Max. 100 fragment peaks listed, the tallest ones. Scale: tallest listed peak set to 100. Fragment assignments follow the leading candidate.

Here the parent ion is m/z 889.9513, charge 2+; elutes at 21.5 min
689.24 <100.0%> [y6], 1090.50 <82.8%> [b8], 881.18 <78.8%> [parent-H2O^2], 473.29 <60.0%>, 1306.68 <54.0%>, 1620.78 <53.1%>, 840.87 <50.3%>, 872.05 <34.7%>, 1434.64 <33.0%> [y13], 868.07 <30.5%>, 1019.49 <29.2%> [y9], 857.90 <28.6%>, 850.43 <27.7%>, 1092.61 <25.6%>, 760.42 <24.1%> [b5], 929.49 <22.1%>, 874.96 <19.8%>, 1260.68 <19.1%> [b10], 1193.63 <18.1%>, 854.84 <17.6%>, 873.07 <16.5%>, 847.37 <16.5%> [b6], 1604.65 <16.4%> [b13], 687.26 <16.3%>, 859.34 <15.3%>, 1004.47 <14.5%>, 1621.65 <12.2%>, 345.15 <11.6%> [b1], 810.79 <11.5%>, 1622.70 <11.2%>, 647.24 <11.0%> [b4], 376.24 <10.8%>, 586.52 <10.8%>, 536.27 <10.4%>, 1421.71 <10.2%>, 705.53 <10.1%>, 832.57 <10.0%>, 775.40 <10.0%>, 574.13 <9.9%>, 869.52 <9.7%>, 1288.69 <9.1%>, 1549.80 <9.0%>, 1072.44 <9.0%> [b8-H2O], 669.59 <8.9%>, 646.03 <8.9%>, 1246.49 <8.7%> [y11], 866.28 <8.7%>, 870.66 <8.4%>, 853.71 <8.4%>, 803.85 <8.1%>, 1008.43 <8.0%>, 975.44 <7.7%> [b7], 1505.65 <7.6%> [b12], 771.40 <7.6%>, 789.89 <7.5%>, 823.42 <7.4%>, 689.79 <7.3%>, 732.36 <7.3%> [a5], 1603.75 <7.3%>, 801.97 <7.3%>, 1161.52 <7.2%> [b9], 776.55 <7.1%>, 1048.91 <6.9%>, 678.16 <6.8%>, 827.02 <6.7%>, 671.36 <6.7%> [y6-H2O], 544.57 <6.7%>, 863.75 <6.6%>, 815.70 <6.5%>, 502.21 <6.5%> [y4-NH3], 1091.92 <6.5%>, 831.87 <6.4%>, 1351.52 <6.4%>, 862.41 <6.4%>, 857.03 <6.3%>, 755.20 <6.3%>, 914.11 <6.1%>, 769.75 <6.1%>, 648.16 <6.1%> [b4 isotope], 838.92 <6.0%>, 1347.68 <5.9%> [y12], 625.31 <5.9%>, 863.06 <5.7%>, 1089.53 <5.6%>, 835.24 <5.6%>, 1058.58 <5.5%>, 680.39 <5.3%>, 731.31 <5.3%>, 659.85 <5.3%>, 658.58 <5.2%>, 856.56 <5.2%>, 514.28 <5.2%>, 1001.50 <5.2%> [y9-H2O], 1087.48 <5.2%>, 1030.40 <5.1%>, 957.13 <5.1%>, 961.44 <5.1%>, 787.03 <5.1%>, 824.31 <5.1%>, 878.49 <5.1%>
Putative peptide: [+229.1629]-DSTNLSQDAVNMVR
Confidence in the match: 99%
Molecular formula: C69[13C]4H124N21[15N]O27S
Error: +2.8 ppm
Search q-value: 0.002
From protein: DNA topoisomerase 1 (topA, P06612)
Species: Escherichia coli
Precursor neutral mass: 1777.888 Da
Termini: one end was not made by the enzyme
Residues whose order the peaks leave open: N11-M12

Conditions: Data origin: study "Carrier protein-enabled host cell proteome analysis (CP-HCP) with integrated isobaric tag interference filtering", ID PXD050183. This sample is of Escherichia coli origin. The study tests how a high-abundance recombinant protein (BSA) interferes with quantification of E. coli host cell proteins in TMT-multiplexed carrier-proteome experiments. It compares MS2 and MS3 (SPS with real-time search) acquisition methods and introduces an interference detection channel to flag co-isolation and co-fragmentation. DH5-alpha E. coli grown in LB, lysed, trypsin-digested, TMT-labelled and multiplexed with varying carrier proteome and BSA; analysed on Orbitrap Fusion by data-dependent MS2 or SPS-MS3 with real-time search. Recorded for this sample: strain: DH5-alpha; material: cell lysate digest; medium: LB broth. Proteolysis: trypsin. Note that the data were acquired on Orbitrap Fusion with CID fragmentation. Expect fragment mass errors of up to 0.5 m/z.